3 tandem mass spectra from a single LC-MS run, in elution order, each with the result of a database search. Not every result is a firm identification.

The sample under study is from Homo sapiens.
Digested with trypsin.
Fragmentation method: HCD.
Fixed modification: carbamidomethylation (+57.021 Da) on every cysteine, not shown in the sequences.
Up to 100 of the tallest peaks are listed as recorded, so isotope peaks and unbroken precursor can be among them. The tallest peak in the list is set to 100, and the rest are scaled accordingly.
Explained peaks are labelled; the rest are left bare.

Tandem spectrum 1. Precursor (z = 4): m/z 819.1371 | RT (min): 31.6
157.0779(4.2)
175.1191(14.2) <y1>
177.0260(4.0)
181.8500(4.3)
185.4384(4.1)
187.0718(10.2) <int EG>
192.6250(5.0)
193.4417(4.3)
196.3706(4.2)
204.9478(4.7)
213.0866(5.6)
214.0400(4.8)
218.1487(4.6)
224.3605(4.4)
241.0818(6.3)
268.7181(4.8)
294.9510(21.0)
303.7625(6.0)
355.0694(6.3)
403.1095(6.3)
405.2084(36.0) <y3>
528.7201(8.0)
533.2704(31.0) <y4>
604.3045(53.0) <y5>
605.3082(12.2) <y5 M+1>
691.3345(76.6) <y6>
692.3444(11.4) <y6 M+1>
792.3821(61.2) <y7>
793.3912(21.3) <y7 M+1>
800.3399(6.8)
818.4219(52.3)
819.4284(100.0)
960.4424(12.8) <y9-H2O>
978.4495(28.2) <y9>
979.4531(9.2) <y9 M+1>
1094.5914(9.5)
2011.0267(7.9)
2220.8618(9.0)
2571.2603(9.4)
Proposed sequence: SDSIRPALNSPVERPSSDQEEGETSAQTER via the M+1 peak (prob. 45%) or SDSIRPALN(+0.98)SPVERPSSDQEEGETSAQTER (prob. 5%)
The extra dalton could be deamidation or an isotope peak.

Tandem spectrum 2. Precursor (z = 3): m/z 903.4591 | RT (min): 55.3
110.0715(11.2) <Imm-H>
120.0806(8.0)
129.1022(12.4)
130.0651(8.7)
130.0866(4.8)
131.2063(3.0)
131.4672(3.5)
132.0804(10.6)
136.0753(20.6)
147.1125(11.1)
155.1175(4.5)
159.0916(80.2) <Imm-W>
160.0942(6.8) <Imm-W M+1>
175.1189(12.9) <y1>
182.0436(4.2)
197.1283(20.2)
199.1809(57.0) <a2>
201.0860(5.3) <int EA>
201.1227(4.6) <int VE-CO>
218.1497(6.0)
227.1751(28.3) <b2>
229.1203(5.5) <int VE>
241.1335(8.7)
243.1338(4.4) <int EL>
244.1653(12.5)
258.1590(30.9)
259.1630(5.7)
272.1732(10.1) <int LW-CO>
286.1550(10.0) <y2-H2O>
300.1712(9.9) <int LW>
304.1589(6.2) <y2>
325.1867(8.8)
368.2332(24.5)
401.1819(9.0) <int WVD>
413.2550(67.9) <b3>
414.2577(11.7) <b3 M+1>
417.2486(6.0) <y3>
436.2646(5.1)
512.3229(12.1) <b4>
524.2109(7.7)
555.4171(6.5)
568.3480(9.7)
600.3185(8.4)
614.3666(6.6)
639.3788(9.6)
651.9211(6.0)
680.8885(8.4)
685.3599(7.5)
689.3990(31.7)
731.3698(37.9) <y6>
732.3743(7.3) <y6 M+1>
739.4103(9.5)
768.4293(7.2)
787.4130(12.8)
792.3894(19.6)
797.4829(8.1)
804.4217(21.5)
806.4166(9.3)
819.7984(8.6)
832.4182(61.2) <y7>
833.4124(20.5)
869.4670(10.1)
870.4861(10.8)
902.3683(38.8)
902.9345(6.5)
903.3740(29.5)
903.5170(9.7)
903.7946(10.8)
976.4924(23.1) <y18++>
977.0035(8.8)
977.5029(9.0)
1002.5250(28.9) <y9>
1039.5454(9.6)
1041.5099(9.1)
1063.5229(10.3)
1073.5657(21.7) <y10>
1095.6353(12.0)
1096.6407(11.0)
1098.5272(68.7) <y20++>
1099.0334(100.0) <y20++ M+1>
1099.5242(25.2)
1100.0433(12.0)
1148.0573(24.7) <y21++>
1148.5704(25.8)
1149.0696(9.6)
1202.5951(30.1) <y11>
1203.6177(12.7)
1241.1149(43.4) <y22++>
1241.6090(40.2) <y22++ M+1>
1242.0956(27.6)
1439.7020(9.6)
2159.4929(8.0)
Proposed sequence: ILWVDENNLTAHVEAGITGQELER via the M+1 peak (prob. 90%)

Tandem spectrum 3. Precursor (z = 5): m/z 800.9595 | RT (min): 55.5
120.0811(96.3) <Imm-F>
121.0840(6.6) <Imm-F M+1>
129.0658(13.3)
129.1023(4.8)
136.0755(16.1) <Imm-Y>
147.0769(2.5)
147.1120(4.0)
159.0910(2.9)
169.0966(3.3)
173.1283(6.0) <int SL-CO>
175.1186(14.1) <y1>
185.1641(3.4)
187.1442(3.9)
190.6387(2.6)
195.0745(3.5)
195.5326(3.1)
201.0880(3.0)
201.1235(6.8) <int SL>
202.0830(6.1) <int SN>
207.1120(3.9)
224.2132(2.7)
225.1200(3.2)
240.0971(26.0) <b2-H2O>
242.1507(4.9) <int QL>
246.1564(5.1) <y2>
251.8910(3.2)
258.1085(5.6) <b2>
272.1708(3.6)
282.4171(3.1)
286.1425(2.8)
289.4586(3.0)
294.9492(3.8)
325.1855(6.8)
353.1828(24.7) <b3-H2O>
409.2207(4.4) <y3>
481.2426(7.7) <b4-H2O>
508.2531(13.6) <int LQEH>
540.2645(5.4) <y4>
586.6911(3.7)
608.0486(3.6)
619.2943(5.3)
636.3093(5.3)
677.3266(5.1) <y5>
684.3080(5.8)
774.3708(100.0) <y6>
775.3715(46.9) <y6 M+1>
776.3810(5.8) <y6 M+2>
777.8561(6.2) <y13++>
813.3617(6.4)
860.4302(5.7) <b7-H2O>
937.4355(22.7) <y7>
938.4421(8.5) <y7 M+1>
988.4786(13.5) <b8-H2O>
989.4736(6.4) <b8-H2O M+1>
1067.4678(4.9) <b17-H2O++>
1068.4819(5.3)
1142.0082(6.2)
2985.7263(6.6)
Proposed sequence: EQLQEHLQPMPEHDYFEFFSNDTSLYPHMYAR via the M+1 peak (prob. 85%)